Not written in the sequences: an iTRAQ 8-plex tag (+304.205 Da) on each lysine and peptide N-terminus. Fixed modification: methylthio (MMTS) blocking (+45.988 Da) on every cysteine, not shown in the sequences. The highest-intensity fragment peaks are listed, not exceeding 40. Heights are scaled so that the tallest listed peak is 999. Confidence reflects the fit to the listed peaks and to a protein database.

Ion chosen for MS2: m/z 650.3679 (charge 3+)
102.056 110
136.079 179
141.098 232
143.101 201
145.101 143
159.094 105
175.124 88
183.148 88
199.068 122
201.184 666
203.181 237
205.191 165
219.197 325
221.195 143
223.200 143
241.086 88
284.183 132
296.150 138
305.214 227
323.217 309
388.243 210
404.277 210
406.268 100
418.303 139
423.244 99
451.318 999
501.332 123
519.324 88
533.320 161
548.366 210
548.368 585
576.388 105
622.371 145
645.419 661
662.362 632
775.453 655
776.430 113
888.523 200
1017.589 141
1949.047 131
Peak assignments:
- immonium E, 102.056
- y3²⁺, 323.217
- b1, 404.277
- y1, 451.318
- b2, 533.320
- y2, 548.368
- y3, 645.419
- b3, 662.362
- b4, 775.453
- b5, 888.523
- b6, 1017.589
Top candidate: VEELIESEAPPK, 99%
PTMs: only the fixed ones | Monoisotopic mass: 1948.0978 Da

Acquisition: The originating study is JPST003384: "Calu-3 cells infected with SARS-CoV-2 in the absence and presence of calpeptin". The sample was taken from Homo sapiens. Cell lysate proteins digested and fractionated (apparently cation exchange, CEX fractions); 85 min LC gradient on a TripleTOF 5600. The sample: strain: Calu-3; material: cells. Proteolytic enzyme: trypsin. Mass spectrometer used: TripleTOF 5600.